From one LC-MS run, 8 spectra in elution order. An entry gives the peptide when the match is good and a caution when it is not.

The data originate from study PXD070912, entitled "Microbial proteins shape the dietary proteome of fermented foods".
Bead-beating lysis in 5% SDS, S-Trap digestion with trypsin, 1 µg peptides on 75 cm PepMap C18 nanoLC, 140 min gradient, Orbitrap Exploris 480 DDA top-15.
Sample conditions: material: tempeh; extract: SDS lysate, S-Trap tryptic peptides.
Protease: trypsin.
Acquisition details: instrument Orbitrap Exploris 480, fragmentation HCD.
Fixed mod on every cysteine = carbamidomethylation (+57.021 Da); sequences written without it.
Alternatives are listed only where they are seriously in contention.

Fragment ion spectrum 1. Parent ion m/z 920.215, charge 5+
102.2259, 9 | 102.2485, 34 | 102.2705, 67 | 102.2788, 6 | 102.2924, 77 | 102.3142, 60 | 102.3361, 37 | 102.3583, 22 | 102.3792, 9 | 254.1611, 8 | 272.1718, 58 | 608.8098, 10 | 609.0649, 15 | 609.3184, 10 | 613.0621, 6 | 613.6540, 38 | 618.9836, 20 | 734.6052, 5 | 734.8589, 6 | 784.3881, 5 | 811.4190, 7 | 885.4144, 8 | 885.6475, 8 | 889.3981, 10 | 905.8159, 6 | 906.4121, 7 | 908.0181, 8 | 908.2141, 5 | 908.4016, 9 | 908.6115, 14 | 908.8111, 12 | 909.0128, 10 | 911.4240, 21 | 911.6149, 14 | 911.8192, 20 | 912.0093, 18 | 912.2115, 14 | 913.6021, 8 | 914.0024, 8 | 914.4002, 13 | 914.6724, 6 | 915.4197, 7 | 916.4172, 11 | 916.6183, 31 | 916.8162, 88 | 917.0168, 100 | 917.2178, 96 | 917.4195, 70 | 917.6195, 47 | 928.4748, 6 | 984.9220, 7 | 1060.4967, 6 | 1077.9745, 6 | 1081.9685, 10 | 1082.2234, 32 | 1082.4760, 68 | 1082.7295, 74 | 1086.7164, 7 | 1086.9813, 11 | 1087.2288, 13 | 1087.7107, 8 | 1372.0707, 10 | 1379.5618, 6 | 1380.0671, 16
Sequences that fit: no peptide assigned
Precursor neutral mass: 4596.039 Da

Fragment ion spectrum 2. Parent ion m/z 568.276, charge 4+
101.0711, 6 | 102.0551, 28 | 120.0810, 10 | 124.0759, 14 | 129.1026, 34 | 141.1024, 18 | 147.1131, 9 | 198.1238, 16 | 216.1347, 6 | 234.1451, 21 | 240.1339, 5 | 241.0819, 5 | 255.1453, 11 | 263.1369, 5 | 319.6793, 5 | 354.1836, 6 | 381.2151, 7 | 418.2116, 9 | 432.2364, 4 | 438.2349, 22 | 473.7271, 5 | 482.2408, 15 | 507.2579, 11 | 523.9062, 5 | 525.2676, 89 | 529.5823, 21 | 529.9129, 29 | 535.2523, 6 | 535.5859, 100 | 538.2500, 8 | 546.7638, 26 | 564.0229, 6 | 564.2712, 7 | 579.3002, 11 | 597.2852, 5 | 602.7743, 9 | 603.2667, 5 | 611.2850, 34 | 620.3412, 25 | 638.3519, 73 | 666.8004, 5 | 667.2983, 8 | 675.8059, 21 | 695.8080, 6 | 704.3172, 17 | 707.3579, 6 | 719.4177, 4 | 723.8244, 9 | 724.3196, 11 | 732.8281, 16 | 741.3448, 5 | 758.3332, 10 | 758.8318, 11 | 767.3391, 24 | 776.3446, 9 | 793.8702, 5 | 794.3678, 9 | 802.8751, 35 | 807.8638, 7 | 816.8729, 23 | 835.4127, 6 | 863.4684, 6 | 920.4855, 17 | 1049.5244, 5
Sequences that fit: unknown
Precursor neutral mass: 2269.075 Da

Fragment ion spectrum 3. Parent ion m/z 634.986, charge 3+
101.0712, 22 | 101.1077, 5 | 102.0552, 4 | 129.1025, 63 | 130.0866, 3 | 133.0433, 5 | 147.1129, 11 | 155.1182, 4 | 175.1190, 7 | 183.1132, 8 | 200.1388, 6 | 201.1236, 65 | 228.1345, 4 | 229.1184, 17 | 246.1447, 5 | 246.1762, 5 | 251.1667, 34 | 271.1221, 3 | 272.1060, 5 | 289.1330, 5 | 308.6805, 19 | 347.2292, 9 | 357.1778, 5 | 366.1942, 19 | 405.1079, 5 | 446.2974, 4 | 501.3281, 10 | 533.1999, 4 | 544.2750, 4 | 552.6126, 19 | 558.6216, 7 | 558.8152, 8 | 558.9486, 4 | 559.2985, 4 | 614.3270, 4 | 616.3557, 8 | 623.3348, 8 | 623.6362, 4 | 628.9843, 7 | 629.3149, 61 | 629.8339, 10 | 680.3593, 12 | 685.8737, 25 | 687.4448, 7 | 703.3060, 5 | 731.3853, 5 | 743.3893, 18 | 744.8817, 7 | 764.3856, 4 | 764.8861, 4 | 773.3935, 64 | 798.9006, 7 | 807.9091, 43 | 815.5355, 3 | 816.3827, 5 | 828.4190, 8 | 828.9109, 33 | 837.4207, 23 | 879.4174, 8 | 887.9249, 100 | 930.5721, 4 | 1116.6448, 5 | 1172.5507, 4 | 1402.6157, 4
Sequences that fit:
1. N[Deamidated]LQGENEGEDKGAIVTVK with an M+1 precursor (very likely)
Chemical formula: C79H132N22O32
Bonds covered: 11 of 17
Precursor neutral mass: 1901.936 Da (M+1 peak)
Peak identities:
101.0712, 22 "imm(Q)" | 101.1077, 5 "imm(K)" | 102.0552, 4 "imm(E)" | 129.1025, 63 "y1-H2O" | 130.0866, 3 "y1-NH3" | 133.0433, 5 "unknown" | 147.1129, 11 "y1" | 155.1182, 4 "unknown" | 175.1190, 7 "unknown" | 183.1132, 8 "unknown" | 200.1388, 6 "unknown" | 201.1236, 65 "a2" | 228.1345, 4 "unknown" | 229.1184, 17 "b2" | 246.1447, 5 "unknown" | 246.1762, 5 "unknown" | 251.1667, 34 "unknown" | 271.1221, 3 "unknown" | 272.1060, 5 "unknown" | 289.1330, 5 "unknown" | 308.6805, 19 "unknown" | 347.2292, 9 "y3" | 357.1778, 5 "b3" | 366.1942, 19 "unknown" | 405.1079, 5 "unknown" | 446.2974, 4 "y4" | 501.3281, 10 "unknown" | 533.1999, 4 "unknown" | 544.2750, 4 "unknown" | 552.6126, 19 "unknown" | 558.6216, 7 "unknown" | 558.8152, 8 "y11(2+)" | 558.9486, 4 "unknown" | 559.2985, 4 "unknown" | 614.3270, 4 "y12-H2O(2+)" | 616.3557, 8 "unknown" | 623.3348, 8 "y12(2+)" | 623.6362, 4 "unknown" | 628.9843, 7 "precursor-NH3(3+)" | 629.3149, 61 "precursor-NH3(3+) iso1" | 629.8339, 10 "unknown" | 680.3593, 12 "y13(2+)" | 685.8737, 25 "unknown" | 687.4448, 7 "y7" | 703.3060, 5 "unknown" | 731.3853, 5 "unknown" | 743.3893, 18 "unknown" | 744.8817, 7 "y14(2+)" | 764.3856, 4 "y15-H2O(2+)" | 764.8861, 4 "y15-NH3(2+)" | 773.3935, 64 "y15(2+)" | 798.9006, 7 "unknown" | 807.9091, 43 "unknown" | 815.5355, 3 "y8" | 816.3827, 5 "unknown" | 828.4190, 8 "y16-H2O(2+)" | 828.9109, 33 "y16-NH3(2+)" | 837.4207, 23 "y16(2+)" | 879.4174, 8 "unknown" | 887.9249, 100 "unknown" | 930.5721, 4 "unknown" | 1116.6448, 5 "unknown" | 1172.5507, 4 "unknown" | 1402.6157, 4 "unknown"

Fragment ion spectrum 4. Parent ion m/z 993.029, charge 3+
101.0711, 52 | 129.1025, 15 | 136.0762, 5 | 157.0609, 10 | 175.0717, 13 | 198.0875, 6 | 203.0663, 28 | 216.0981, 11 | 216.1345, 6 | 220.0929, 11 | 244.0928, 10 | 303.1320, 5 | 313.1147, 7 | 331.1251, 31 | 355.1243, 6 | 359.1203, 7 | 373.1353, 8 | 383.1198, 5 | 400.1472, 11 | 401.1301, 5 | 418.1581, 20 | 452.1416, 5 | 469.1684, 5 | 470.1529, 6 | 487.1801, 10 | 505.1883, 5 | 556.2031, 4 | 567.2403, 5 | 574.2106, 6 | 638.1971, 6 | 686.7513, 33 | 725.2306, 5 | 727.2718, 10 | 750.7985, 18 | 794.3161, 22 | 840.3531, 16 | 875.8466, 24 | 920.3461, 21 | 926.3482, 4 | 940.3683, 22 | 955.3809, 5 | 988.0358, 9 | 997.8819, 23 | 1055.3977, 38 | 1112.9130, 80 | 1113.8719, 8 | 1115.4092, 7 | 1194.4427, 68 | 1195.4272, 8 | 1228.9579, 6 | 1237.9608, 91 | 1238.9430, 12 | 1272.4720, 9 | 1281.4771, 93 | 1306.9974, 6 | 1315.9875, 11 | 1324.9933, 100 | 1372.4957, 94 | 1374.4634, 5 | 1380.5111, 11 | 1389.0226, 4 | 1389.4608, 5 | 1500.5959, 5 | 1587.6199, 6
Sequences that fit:
1. SDQSS[Dehydrated]SYDDDEYSKP[Oxidation]CCDLCMCTR (toss-up)
Precursor neutral mass: 2976.065 Da
Peak identities:
101.0711, 52 "imm(Q)" | 129.1025, 15 "unknown" | 136.0762, 5 "imm(Y)" | 157.0609, 10 "unknown" | 175.0717, 13 "a2" | 198.0875, 6 "unknown" | 203.0663, 28 "b2" | 216.0981, 11 "unknown" | 216.1345, 6 "unknown" | 220.0929, 11 "unknown" | 244.0928, 10 "unknown" | 303.1320, 5 "a3" | 313.1147, 7 "b3-H2O" | 331.1251, 31 "b3" | 355.1243, 6 "unknown" | 359.1203, 7 "unknown" | 373.1353, 8 "unknown" | 383.1198, 5 "unknown" | 400.1472, 11 "b4-H2O" | 401.1301, 5 "b4-NH3" | 418.1581, 20 "b4" | 452.1416, 5 "unknown" | 469.1684, 5 "b5-H2O" | 470.1529, 6 "b5-NH3" | 487.1801, 10 "b5" | 505.1883, 5 "unknown" | 556.2031, 4 "b6-H2O" | 567.2403, 5 "y4" | 574.2106, 6 "b6" | 638.1971, 6 "unknown" | 686.7513, 33 "unknown" | 725.2306, 5 "unknown" | 727.2718, 10 "y5" | 750.7985, 18 "unknown" | 794.3161, 22 "unknown" | 840.3531, 16 "y6" | 875.8466, 24 "unknown" | 920.3461, 21 "unknown" | 926.3482, 4 "unknown" | 940.3683, 22 "unknown" | 955.3809, 5 "y7" | 988.0358, 9 "unknown" | 997.8819, 23 "unknown" | 1055.3977, 38 "unknown" | 1112.9130, 80 "unknown" | 1113.8719, 8 "unknown" | 1115.4092, 7 "y8" | 1194.4427, 68 "unknown" | 1195.4272, 8 "unknown" | 1228.9579, 6 "unknown" | 1237.9608, 91 "unknown" | 1238.9430, 12 "unknown" | 1272.4720, 9 "unknown" | 1281.4771, 93 "unknown" | 1306.9974, 6 "unknown" | 1315.9875, 11 "unknown" | 1324.9933, 100 "unknown" | 1372.4957, 94 "unknown" | 1374.4634, 5 "b12" | 1380.5111, 11 "unknown" | 1389.0226, 4 "unknown" | 1389.4608, 5 "unknown" | 1500.5959, 5 "unknown" | 1587.6199, 6 "unknown"

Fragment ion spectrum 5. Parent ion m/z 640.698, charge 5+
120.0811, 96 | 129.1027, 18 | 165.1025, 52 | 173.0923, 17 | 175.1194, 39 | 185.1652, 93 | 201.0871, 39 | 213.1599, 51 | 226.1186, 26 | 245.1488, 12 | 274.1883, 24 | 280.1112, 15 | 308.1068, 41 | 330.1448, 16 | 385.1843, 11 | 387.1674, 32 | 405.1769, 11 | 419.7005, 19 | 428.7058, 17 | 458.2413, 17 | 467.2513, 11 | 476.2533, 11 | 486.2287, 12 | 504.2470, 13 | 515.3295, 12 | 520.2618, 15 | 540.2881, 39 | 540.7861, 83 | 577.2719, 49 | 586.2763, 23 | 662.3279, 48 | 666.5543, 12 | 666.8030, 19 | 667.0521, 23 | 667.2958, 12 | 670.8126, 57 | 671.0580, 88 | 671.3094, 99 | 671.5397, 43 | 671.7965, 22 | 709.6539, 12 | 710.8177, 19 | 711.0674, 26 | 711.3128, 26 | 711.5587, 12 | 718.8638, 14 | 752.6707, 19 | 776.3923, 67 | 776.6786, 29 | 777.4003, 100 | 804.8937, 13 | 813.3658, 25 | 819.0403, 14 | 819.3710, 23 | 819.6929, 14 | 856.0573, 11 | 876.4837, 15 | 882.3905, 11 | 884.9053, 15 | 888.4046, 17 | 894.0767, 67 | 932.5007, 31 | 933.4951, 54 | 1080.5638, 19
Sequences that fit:
1. LVFCPQQAEDDKCGDIGIS[Dehydrated]IDHDDGTRR (long shot)
2. LVFCPQQAEDDKCGDIGISID[Dehydrated]HDDGTRR (long shot)
3. LVFCPQQAEDDKCGDIGISIDHD[Dehydrated]DGTRR (long shot)
4. LVFCPQQAEDDKCGDIGISIDHDD[Dehydrated]GTRR (long shot)
Precursor neutral mass: 3198.454 Da
Peak identities (top candidate):
120.0811, 96 "imm(F)" | 129.1027, 18 "unknown" | 165.1025, 52 "unknown" | 173.0923, 17 "unknown" | 175.1194, 39 "y1" | 185.1652, 93 "a2" | 201.0871, 39 "unknown" | 213.1599, 51 "b2" | 226.1186, 26 "unknown" | 245.1488, 12 "y4(2+)" | 274.1883, 24 "unknown" | 280.1112, 15 "unknown" | 308.1068, 41 "unknown" | 330.1448, 16 "unknown" | 385.1843, 11 "y10(3+)" | 387.1674, 32 "unknown" | 405.1769, 11 "unknown" | 419.7005, 19 "y7-H2O(2+)" | 428.7058, 17 "y7(2+)" | 458.2413, 17 "unknown" | 467.2513, 11 "unknown" | 476.2533, 11 "unknown" | 486.2287, 12 "unknown" | 504.2470, 13 "unknown" | 515.3295, 12 "unknown" | 520.2618, 15 "b4" | 540.2881, 39 "unknown" | 540.7861, 83 "unknown" | 577.2719, 49 "y10(2+)" | 586.2763, 23 "unknown" | 662.3279, 48 "y12(2+)" | 666.5543, 12 "unknown" | 666.8030, 19 "unknown" | 667.0521, 23 "unknown" | 667.2958, 12 "unknown" | 670.8126, 57 "unknown" | 671.0580, 88 "unknown" | 671.3094, 99 "y18(3+)" | 671.5397, 43 "unknown" | 671.7965, 22 "unknown" | 709.6539, 12 "y19(3+)" | 710.8177, 19 "unknown" | 711.0674, 26 "unknown" | 711.3128, 26 "unknown" | 711.5587, 12 "unknown" | 718.8638, 14 "y13(2+)" | 752.6707, 19 "y20(3+)" | 776.3923, 67 "y14(2+)" | 776.6786, 29 "unknown" | 777.4003, 100 "unknown" | 804.8937, 13 "y15(2+)" | 813.3658, 25 "unknown" | 819.0403, 14 "y22(3+)" | 819.3710, 23 "y22(3+) iso1" | 819.6929, 14 "unknown" | 856.0573, 11 "unknown" | 876.4837, 15 "unknown" | 882.3905, 11 "unknown" | 884.9053, 15 "y16(2+)" | 888.4046, 17 "unknown" | 894.0767, 67 "y24(3+)" | 932.5007, 31 "unknown" | 933.4951, 54 "unknown" | 1080.5638, 19 "unknown"

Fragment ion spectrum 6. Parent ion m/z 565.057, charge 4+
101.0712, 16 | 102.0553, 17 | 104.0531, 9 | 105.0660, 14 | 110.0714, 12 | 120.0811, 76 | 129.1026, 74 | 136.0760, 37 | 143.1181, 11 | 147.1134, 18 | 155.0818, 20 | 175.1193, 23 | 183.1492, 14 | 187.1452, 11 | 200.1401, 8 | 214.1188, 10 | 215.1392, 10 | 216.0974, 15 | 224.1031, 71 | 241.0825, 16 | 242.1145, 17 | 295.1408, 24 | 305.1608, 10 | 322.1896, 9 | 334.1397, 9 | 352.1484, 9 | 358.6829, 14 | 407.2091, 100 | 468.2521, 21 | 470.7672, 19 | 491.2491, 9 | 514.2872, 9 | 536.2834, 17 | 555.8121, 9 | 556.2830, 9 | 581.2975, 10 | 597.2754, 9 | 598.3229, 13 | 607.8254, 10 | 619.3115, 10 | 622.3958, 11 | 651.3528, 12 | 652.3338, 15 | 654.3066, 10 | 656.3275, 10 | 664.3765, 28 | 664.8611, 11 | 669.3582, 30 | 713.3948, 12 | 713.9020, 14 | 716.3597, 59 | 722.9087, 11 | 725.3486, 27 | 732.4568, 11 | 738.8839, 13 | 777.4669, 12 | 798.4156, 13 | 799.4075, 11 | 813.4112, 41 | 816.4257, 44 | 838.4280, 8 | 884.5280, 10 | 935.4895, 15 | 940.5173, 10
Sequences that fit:
1. QIKN[Deamidated]NNPFKFLVPPQESQK (long shot)
2. QIKNNN[Deamidated]PFKFLVPPQESQK (long shot)
3. QIKNN[Deamidated]NPFKFLVPPQESQK (long shot)
4. Q[Deamidated]IKNNNPFKFLVPPQESQK (long shot)
Precursor neutral mass: 2256.199 Da
Peak identities (top candidate):
101.0712, 16 "a1" | 102.0553, 17 "imm(E)" | 104.0531, 9 "unknown" | 105.0660, 14 "unknown" | 110.0714, 12 "unknown" | 120.0811, 76 "imm(F)" | 129.1026, 74 "y1-H2O" | 136.0760, 37 "unknown" | 143.1181, 11 "unknown" | 147.1134, 18 "y1" | 155.0818, 20 "unknown" | 175.1193, 23 "unknown" | 183.1492, 14 "unknown" | 187.1452, 11 "unknown" | 200.1401, 8 "unknown" | 214.1188, 10 "unknown" | 215.1392, 10 "unknown" | 216.0974, 15 "unknown" | 224.1031, 71 "unknown" | 241.0825, 16 "unknown" | 242.1145, 17 "unknown" | 295.1408, 24 "unknown" | 305.1608, 10 "unknown" | 322.1896, 9 "unknown" | 334.1397, 9 "unknown" | 352.1484, 9 "unknown" | 358.6829, 14 "y6(2+)" | 407.2091, 100 "y7(2+)" | 468.2521, 21 "b4-NH3" | 470.7672, 19 "unknown" | 491.2491, 9 "y4" | 514.2872, 9 "unknown" | 536.2834, 17 "unknown" | 555.8121, 9 "unknown" | 556.2830, 9 "unknown" | 581.2975, 10 "b5-H2O" | 597.2754, 9 "unknown" | 598.3229, 13 "unknown" | 607.8254, 10 "b10-H2O(2+)" | 619.3115, 10 "y5" | 622.3958, 11 "unknown" | 651.3528, 12 "unknown" | 652.3338, 15 "unknown" | 654.3066, 10 "unknown" | 656.3275, 10 "unknown" | 664.3765, 28 "unknown" | 664.8611, 11 "b11-NH3(2+)" | 669.3582, 30 "unknown" | 713.3948, 12 "unknown" | 713.9020, 14 "b12-H2O(2+)" | 716.3597, 59 "y6" | 722.9087, 11 "b12(2+)" | 725.3486, 27 "unknown" | 732.4568, 11 "unknown" | 738.8839, 13 "unknown" | 777.4669, 12 "unknown" | 798.4156, 13 "unknown" | 799.4075, 11 "unknown" | 813.4112, 41 "y7" | 816.4257, 44 "unknown" | 838.4280, 8 "unknown" | 884.5280, 10 "unknown" | 935.4895, 15 "y16-H2O(2+)" | 940.5173, 10 "unknown"

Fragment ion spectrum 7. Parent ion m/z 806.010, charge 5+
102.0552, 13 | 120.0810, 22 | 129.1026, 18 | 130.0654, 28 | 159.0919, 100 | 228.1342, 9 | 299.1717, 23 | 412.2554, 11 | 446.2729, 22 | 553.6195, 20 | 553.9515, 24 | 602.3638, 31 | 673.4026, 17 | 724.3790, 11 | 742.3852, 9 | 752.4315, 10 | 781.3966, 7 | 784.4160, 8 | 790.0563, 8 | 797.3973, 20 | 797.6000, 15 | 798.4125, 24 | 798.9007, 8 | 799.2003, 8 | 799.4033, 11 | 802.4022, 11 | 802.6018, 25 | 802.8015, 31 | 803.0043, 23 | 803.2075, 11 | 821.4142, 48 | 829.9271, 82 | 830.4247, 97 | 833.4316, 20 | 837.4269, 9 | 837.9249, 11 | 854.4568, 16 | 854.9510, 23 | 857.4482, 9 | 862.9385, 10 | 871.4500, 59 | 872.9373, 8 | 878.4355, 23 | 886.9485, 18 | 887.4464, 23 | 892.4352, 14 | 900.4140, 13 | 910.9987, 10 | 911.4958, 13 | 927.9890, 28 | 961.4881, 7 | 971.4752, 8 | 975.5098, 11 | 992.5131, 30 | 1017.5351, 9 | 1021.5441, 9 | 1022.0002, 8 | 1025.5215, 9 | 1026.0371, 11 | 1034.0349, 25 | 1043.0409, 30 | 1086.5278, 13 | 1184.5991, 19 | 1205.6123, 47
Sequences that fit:
1. LNALKPDNRIESEGGFIETWN[Ammonia-loss]PNNKPFQCAGVALSR (toss-up)
2. LNALKPDNRIESEGGFIETWNPN[Ammonia-loss]NKPFQCAGVALSR (long shot)
Precursor neutral mass: 4025.014 Da
Peak identities (top candidate):
102.0552, 13 "imm(E)" | 120.0810, 22 "imm(F)" | 129.1026, 18 "unknown" | 130.0654, 28 "unknown" | 159.0919, 100 "imm(W)" | 228.1342, 9 "b2" | 299.1717, 23 "b3" | 412.2554, 11 "b4" | 446.2729, 22 "y4" | 553.6195, 20 "y15(3+)" | 553.9515, 24 "y15(3+) iso1" | 602.3638, 31 "y6" | 673.4026, 17 "y7" | 724.3790, 11 "y13(2+)" | 742.3852, 9 "unknown" | 752.4315, 10 "b7" | 781.3966, 7 "y14(2+)" | 784.4160, 8 "unknown" | 790.0563, 8 "b21(3+)" | 797.3973, 20 "unknown" | 797.6000, 15 "unknown" | 798.4125, 24 "unknown" | 798.9007, 8 "unknown" | 799.2003, 8 "unknown" | 799.4033, 11 "unknown" | 802.4022, 11 "precursor-H2O(5+)" | 802.6018, 25 "precursor-NH3(5+)" | 802.8015, 31 "precursor-NH3(5+) iso1" | 803.0043, 23 "precursor-NH3(5+) iso2" | 803.2075, 11 "precursor-NH3(5+) iso3" | 821.4142, 48 "y15-NH3(2+)" | 829.9271, 82 "y15(2+)" | 830.4247, 97 "y15(2+) iso1" | 833.4316, 20 "y8" | 837.4269, 9 "unknown" | 837.9249, 11 "unknown" | 854.4568, 16 "unknown" | 854.9510, 23 "unknown" | 857.4482, 9 "unknown" | 862.9385, 10 "b16-NH3(2+)" | 871.4500, 59 "b16(2+)" | 872.9373, 8 "unknown" | 878.4355, 23 "y16(2+)" | 886.9485, 18 "unknown" | 887.4464, 23 "unknown" | 892.4352, 14 "y24(3+)" | 900.4140, 13 "unknown" | 910.9987, 10 "unknown" | 911.4958, 13 "unknown" | 927.9890, 28 "b17(2+)" | 961.4881, 7 "y9" | 971.4752, 8 "y17(2+)" | 975.5098, 11 "unknown" | 992.5131, 30 "b18(2+)" | 1017.5351, 9 "unknown" | 1021.5441, 9 "unknown" | 1022.0002, 8 "y18(2+)" | 1025.5215, 9 "unknown" | 1026.0371, 11 "unknown" | 1034.0349, 25 "b19-H2O(2+)" | 1043.0409, 30 "b19(2+)" | 1086.5278, 13 "y19(2+)" | 1184.5991, 19 "unknown" | 1205.6123, 47 "y11"

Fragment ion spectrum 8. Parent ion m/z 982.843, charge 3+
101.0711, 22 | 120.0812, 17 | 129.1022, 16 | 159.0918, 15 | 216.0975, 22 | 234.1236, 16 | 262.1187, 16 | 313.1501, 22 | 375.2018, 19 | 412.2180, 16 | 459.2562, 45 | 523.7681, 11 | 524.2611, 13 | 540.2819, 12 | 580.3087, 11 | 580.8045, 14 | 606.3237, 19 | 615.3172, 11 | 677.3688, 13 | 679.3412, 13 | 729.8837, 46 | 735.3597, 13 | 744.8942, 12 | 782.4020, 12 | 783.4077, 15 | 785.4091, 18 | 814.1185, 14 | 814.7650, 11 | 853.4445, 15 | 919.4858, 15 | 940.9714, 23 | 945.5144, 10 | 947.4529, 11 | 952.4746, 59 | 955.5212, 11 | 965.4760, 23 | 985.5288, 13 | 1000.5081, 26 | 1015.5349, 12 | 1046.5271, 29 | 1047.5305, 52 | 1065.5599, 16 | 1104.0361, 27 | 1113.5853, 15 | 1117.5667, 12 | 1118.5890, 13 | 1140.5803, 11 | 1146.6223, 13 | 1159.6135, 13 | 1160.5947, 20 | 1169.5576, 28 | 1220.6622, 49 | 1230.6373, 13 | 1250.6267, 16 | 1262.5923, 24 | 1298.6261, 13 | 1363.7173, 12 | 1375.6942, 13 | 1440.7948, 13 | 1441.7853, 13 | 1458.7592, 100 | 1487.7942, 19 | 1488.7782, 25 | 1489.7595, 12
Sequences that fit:
1. NFLAGSKDNVISQ[Deamidated]IPSQVQELAFPGSAK (likely)
Precursor neutral mass: 2945.507 Da
Peak identities:
101.0711, 22 "imm(Q)" | 120.0812, 17 "imm(F)" | 129.1022, 16 "y1-H2O" | 159.0918, 15 "unknown" | 216.0975, 22 "SQ internal" | 234.1236, 16 "a2" | 262.1187, 16 "b2" | 313.1501, 22 "PSQ internal" | 375.2018, 19 "b3" | 412.2180, 16 "PSQV internal" | 459.2562, 45 "y5" | 523.7681, 11 "b10(2+)" | 524.2611, 13 "unknown" | 540.2819, 12 "PSQVQ internal" | 580.3087, 11 "b11(2+)" | 580.8045, 14 "unknown" | 606.3237, 19 "y6" | 615.3172, 11 "b12-NH3(2+)" | 677.3688, 13 "y7" | 679.3412, 13 "b13-H2O(2+)" | 729.8837, 46 "y14(2+)" | 735.3597, 13 "unknown" | 744.8942, 12 "b14(2+)" | 782.4020, 12 "unknown" | 783.4077, 15 "unknown" | 785.4091, 18 "unknown" | 814.1185, 14 "unknown" | 814.7650, 11 "unknown" | 853.4445, 15 "unknown" | 919.4858, 15 "y9" | 940.9714, 23 "unknown" | 945.5144, 10 "unknown" | 947.4529, 11 "b9" | 952.4746, 59 "unknown" | 955.5212, 11 "unknown" | 965.4760, 23 "unknown" | 985.5288, 13 "unknown" | 1000.5081, 26 "unknown" | 1015.5349, 12 "unknown" | 1046.5271, 29 "b10" | 1047.5305, 52 "unknown" | 1065.5599, 16 "unknown" | 1104.0361, 27 "unknown" | 1113.5853, 15 "unknown" | 1117.5667, 12 "unknown" | 1118.5890, 13 "unknown" | 1140.5803, 11 "unknown" | 1146.6223, 13 "y11" | 1159.6135, 13 "b11" | 1160.5947, 20 "unknown" | 1169.5576, 28 "unknown" | 1220.6622, 49 "unknown" | 1230.6373, 13 "unknown" | 1250.6267, 16 "unknown" | 1262.5923, 24 "unknown" | 1298.6261, 13 "unknown" | 1363.7173, 12 "unknown" | 1375.6942, 13 "b13" | 1440.7948, 13 "unknown" | 1441.7853, 13 "unknown" | 1458.7592, 100 "y14" | 1487.7942, 19 "unknown" | 1488.7782, 25 "b14" | 1489.7595, 12 "unknown"